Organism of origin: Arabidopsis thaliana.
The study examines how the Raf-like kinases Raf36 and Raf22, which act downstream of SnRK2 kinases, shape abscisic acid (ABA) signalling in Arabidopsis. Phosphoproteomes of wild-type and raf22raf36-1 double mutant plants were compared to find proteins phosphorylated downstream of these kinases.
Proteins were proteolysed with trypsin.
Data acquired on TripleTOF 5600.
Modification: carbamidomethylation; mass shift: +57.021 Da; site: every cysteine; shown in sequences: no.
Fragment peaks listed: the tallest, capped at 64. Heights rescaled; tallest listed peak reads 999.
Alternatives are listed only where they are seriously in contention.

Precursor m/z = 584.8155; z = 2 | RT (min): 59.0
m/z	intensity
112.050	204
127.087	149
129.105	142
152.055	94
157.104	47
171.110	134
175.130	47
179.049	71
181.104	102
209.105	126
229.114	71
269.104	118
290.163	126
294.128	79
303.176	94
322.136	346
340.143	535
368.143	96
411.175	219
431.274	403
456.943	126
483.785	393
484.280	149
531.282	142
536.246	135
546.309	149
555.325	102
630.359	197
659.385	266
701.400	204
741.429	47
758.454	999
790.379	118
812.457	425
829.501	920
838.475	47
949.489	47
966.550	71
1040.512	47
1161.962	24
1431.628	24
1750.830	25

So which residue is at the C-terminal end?
K (lysine).

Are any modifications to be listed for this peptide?
No, nothing to report.

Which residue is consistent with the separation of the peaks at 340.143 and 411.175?
A difference of 71.032 is observed; it matches alanine (A), residue mass 71.037.

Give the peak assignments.
int(HA) = 209.105 | b3-H2O = 322.136 | b3 = 340.143 | b4 = 411.175 | y3 = 431.274 | y8++ = 483.785 | y4 = 546.309 | y5 = 659.385 | y6-NH3 = 741.429 | y6 = 758.454 | y7-NH3 = 812.457 | y7 = 829.501 | y8 = 966.550

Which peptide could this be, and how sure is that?
AMHAVIDRQK (prob. 0.99)